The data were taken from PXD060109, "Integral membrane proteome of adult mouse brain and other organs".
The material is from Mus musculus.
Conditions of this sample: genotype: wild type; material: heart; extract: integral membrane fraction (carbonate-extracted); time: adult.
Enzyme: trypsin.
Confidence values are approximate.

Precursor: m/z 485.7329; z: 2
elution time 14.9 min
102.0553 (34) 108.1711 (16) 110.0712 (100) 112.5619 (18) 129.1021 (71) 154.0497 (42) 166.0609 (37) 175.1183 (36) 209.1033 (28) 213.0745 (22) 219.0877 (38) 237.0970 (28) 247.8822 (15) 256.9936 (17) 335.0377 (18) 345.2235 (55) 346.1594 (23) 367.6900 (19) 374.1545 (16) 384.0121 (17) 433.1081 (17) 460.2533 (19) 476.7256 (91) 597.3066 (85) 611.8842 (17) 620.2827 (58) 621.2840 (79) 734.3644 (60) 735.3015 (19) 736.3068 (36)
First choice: [Formyl]-HAHHDLGR
Estimated probability: 0.90
Formula: C40H59N17O12
Intensity explained: 56%
Source protein: Histidine rich calcium binding protein (Hrc, G5E8J6)
Protein positions: 412-419
Observed mass: 969.451 Da
Labelled peaks: {"y_1": 175.1183, "y_3": 345.2235, "y_4": 460.2533, "y_5": 597.3066, "y_6": 734.3644, "y_6++": 367.6900, "b_1": 166.0609, "b_2": 237.0970, "b_3": 374.1545, "b_2-H2O": 219.0877, "a_2": 209.1033, "a_3": 346.1594, "parent-H2O++": 476.7256, "Imm-H": 110.0712}